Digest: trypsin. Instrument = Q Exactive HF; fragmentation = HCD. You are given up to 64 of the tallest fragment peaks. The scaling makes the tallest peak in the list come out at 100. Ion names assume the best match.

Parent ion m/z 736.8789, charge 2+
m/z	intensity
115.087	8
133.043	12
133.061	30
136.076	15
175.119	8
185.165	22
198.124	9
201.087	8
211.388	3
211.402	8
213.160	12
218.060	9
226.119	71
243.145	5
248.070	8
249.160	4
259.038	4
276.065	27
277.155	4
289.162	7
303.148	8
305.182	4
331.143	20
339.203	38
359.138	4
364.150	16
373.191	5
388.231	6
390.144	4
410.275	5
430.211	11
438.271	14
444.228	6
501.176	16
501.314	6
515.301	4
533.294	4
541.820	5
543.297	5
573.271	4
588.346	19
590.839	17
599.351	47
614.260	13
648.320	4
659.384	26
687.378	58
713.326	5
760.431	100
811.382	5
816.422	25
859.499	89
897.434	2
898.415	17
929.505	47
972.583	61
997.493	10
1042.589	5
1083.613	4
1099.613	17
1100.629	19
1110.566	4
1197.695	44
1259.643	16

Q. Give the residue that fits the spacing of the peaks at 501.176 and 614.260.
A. Delta = 113.084; match: leucine or isoleucine (L/I) (residue mass 113.084).

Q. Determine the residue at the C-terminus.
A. Arginine, R.

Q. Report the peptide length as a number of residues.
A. The peptide has 13 residues.

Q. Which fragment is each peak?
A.
y1 +R 175.119
y2 +N 289.162
y3 +V 388.231
y4 +L 501.314
y5 +S 588.346
y6 +A 659.384
y7 +T 760.431
y8 +V 859.499
y9 +L 972.583
y11 +PQ 1197.695
y11²⁺ 599.351
b2 +DC[+57.0215] 276.065
b4 +PQ 501.176
b5 +L 614.260
b6 +V 713.326
y10-NH3 1083.613
y10-H2O²⁺ 541.820
y11-NH3²⁺ 590.839
a2 248.070
internal-LV-CO 185.165
internal-PQ-CO 198.124
internal-LV 213.160
internal-PQ 226.119
internal-PQL 339.203
internal-PQLV 438.271
imm. C(cam) 133.043

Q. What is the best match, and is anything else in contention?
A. DC[+57.0215]PQLVTASLVNR
Confidence: 99%

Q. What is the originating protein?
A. Probable 2-phosphosulfolactate phosphatase (comB, P73849), residues 114 to 126.

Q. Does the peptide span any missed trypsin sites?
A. None.

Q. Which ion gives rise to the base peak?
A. m/z 760.431 is y7: the last 7 residues (TASLVNR), charge 1+.

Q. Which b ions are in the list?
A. b2, b4, b5 and b6.